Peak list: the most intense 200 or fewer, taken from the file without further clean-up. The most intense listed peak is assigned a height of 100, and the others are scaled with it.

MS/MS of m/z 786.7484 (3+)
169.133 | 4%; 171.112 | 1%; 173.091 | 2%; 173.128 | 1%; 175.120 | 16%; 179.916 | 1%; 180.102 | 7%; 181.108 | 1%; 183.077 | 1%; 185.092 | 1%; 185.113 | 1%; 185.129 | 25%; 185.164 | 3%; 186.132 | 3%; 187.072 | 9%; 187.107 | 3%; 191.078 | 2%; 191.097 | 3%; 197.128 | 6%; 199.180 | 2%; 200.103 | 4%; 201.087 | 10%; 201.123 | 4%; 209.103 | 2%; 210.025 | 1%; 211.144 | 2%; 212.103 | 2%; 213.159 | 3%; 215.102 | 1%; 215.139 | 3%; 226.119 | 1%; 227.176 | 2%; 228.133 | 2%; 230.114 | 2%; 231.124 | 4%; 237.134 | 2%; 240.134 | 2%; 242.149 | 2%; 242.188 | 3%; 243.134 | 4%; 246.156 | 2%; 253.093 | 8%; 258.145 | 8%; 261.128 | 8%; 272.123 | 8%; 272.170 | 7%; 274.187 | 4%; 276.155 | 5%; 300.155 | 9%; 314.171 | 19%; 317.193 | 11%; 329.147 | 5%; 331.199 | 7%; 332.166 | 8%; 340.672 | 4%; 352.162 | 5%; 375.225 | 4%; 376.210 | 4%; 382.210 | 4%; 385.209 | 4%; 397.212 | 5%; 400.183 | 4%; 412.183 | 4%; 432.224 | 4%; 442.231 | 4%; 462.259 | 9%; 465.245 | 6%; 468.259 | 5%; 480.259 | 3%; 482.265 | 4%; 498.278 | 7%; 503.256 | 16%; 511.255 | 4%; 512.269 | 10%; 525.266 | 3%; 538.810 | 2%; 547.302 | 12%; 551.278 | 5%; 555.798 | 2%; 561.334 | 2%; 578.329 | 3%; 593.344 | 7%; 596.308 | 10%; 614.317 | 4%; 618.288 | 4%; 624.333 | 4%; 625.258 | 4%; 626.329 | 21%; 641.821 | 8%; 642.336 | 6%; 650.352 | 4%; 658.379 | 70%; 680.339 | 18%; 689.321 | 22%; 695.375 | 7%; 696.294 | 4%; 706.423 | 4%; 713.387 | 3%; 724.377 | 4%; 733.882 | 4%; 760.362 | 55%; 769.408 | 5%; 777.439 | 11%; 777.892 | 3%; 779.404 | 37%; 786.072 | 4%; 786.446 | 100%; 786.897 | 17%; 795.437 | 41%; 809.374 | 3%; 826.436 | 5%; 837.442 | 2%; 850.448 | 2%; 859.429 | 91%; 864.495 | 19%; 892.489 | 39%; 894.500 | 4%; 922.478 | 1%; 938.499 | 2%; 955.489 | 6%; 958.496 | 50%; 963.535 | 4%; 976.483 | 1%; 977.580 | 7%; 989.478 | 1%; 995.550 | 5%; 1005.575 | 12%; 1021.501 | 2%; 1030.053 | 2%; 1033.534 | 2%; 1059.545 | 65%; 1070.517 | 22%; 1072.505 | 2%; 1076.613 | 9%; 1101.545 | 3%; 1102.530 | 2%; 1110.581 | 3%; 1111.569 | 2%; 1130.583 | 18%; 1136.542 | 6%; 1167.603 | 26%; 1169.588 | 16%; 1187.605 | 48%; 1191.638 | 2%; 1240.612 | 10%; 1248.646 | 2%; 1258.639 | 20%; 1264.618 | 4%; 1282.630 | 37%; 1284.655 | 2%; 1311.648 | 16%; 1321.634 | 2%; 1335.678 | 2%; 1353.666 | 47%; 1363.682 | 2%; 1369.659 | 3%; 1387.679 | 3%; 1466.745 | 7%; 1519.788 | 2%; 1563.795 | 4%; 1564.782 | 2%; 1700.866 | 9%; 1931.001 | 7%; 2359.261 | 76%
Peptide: DAIKHDVILAN[+0.9840]GDTVHPVSVEK 99%
Mods: deamidation on N11
Calculated mass: 2357.2227 Da
Error: +0.3 ppm
Share of listed intensity explained: 32%
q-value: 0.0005
Organism: Streptomyces rimosus
Assignments:
- b(2)+, 187.072
- y(2)-H2O+, 258.145
- y(2)+, 276.155
- b(3)+, 300.155
- b(6)++, 340.672
- internal HDV, 352.162
- y(3)+, 375.225
- y(4)+, 462.259
- internal HDVI, 465.245
- internal KHDV, 480.259
- y(9)++, 498.278
- internal PVSVE, 512.269
- b(10)++, 538.810
- b(5)-H2O+, 547.302
- y(10)++, 555.798
- y(12)++, 641.821
- y(6)+, 658.379
- b(6)+, 680.339
- y(14)++, 733.882
- b(7)+, 779.404
- y(7)+, 795.437
- a(8)+, 864.495
- b(8)+, 892.489
- y(8)+, 894.500
- a(9)+, 977.580
- y(9)+, 995.550
- b(9)+, 1005.575
- y(19)++, 1030.053
- b(20)-NH3++, 1033.534
- b(10)+, 1076.613
- y(10)+, 1110.581
- y(11)+, 1167.603
- b(11)+, 1191.638
- b(12)+, 1248.646
- y(12)-H2O+, 1264.618
- y(12)+, 1282.630
- y(13)+, 1353.666
- b(13)+, 1363.682
- y(14)+, 1466.745
- b(15)+, 1563.795
- b(16)+, 1700.866
- y(18)+, 1931.001

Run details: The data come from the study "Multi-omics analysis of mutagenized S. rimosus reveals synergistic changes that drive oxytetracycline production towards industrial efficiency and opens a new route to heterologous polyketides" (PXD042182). Source organism: Streptomyces rimosus subsp. rimosus. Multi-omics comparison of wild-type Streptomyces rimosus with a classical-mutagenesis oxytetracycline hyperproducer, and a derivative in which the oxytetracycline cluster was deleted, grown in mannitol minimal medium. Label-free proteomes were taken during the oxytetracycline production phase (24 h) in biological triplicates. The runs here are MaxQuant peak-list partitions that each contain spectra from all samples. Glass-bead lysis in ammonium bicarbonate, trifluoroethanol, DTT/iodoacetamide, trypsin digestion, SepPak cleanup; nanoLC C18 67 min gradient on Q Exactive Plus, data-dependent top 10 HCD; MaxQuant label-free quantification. The sample: material: cells. The enzyme used for digestion was trypsin. These are deconvoluted peaks, so an ion of higher charge, the precursor included, can appear at its 1+ m/z.